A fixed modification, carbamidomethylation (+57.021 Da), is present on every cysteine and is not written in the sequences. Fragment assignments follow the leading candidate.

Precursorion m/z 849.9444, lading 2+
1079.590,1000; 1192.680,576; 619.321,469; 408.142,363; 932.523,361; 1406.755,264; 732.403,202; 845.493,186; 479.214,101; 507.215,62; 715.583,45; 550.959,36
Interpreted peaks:
mz,ion
619.321,y5
732.403,y6
845.493,y7
932.523,y8
1079.590,y9
1192.680,y10
1406.755,y12
408.142,b3
507.215,b4
479.214,a4
Assignment: YEDVLFSLLPYPSR
Est. probability: 0.99
Mods: none | Elemental formula: C81H119N17O23 | Precursor mass error: +4.6 ppm | Share of listed intensity explained: 98% | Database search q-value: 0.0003 | Order not fixed by the main ion series: Y1-E2, P10-R14

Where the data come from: Organism(s): Arabidopsis thaliana. Experimental condition: strain: Col-0; time: 2.5 weeks growth; medium: soil, 16 hour photoperiod. Enzyme: trypsin. These spectra were measured on Q Exactive.